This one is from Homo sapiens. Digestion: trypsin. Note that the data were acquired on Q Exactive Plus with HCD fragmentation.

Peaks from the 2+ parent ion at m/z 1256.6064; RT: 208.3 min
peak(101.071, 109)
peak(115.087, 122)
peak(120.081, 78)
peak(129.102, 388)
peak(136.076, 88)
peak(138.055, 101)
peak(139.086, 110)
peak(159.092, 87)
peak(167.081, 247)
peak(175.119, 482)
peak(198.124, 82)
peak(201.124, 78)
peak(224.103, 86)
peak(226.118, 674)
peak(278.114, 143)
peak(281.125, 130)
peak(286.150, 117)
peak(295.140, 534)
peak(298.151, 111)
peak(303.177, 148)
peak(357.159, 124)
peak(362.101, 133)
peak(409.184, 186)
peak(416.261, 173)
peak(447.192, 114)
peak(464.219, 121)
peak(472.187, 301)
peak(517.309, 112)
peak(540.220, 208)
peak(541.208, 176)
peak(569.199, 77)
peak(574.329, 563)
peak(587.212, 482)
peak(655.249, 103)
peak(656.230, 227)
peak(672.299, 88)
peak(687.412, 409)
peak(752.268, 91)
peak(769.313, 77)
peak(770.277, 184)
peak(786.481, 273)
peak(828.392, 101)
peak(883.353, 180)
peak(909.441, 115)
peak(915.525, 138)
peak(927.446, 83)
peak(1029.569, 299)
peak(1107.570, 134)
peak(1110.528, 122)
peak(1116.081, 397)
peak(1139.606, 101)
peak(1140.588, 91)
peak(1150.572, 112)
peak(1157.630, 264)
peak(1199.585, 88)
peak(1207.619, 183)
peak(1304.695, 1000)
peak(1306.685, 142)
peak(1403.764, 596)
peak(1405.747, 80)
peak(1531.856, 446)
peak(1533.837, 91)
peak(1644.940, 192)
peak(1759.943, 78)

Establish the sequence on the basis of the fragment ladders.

Precursor neutral mass is 2511.198 Da (m/z 1256.6064, charge state 2+).

y series, read from the C-terminus, starting from water plus a proton (19.018):
y1 175.119: +156.101 = R
y2 303.177: +128.058 = Q
y3 416.261: +113.084 = L/I
y4 517.309: +101.048 = T
y5 574.329: +57.020 = G
y6 687.412: +113.083 = L/I
y7 786.481: +99.069 = V
y8 915.525: +129.044 = E
y9 1029.569: +114.044 = N
y10 1157.630: +128.061 = Q
y11 1304.695: +147.065 = F
y12 1403.764: +99.069 = V
y13 1531.856: +128.092 = K
y14 1644.940: +113.084 = L/I
Delta mass, final y ion to intact peptide (MH+): 867.27 = a gap (residues unknown)

These singly charged ions give only part of the sequence: [867.27 Da]LKVFQNEVLGTLQR. Leu and Ile weigh the same, so both are written L.

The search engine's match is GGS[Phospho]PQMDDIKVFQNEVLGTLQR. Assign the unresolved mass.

867.27 = GGS[Phospho]PQMDD (calculated 867.247)
The peptide's calculated mass is 2511.183 Da.

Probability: 90%
Peak identities: 101.071 is imm(Q), 120.081 is imm(F), 175.119 is y1, 198.124 is int PQ-CO, 226.118 is int PQ, 281.125 is b4-H3PO4, 286.150 is y2-NH3, 303.177 is y2, 357.159 is int PQM, 362.101 is int MDD, 409.184 is b5-H3PO4, 416.261 is y3, 472.187 is int PQMD, 517.309 is y4, 540.220 is b6-H3PO4, 574.329 is y5, 587.212 is int PQMDD, 655.249 is b7-H3PO4, 687.412 is y6, 770.277 is b8-H3PO4, 786.481 is y7, 883.353 is b9-H3PO4, 915.525 is y8, 1029.569 is y9, 1107.570 is y19-NH3^2+, 1110.528 is b11-H3PO4, 1116.081 is y19^2+, 1139.606 is y10-H2O, 1157.630 is y10, 1199.585 is y20^2+, 1207.619 is precursor-H3PO4^2+, 1304.695 is y11, 1403.764 is y12, 1531.856 is y13, 1644.940 is y14